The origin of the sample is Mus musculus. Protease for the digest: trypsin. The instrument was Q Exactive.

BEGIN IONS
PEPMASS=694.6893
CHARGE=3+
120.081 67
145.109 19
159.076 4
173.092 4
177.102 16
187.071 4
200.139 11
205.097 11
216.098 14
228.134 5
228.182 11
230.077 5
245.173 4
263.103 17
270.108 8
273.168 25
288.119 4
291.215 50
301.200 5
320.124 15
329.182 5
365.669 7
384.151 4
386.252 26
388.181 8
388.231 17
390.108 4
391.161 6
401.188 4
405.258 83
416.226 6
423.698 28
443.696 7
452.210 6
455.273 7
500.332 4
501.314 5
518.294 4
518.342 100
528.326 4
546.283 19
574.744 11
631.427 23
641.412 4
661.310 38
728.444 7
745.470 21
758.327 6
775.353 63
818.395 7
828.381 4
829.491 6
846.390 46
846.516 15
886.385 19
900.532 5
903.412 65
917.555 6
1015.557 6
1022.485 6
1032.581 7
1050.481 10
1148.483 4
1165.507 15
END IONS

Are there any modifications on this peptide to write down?
Yes, the peptide carries an iTRAQ 4-plex tag on the N-terminus, carbamidomethylation on C3 and an iTRAQ 4-plex tag on K16.

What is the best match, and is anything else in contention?
[iTRAQ4plex]-QLC[Carbamidomethyl]DNAGFDATNILNK[iTRAQ4plex] (99%)

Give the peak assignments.
291.215 [y1]; 405.258 [y2]; 518.342 [y3]; 631.427 [y4]; 745.470 [y5]; 846.516 [y6]; 917.555 [y7]; 1032.581 [y8]; 273.168 [b1]; 386.252 [b2]; 546.283 [b3]; 661.310 [b4]; 775.353 [b5]; 846.390 [b6]; 903.412 [b7]; 1050.481 [b8]; 1165.507 [b9]; 388.231 [y2-NH3]; 500.332 [y3-H2O]; 501.314 [y3-NH3]; 728.444 [y5-NH3]; 829.491 [y6-NH3]; 900.532 [y7-NH3]; 1015.557 [y8-NH3]; 758.327 [b5-NH3]; 828.381 [b6-H2O]; 886.385 [b7-NH3]; 1148.483 [b9-NH3]; 245.173 [a1]; 818.395 [a6]; 1022.485 [a8]; 159.076 [DA-CO internal]; 173.092 [AT internal]; 177.102 [GF-CO internal]; 187.071 [DA internal]; 200.139 [NI-CO internal]; 205.097 [GF internal]; 216.098 [TN internal]; 228.134 [NI internal]; 230.077 [DN internal]; 263.103 [FD internal]; 270.108 [DAT-H2O internal]; 288.119 [DAT internal]; 320.124 [GFD internal]; 329.182 [TNI internal]; 390.108 [C[Carbamidomethyl]DN internal]; 391.161 [AGFD internal]; 120.081 [immonium F]; 145.109 [cleaved tag]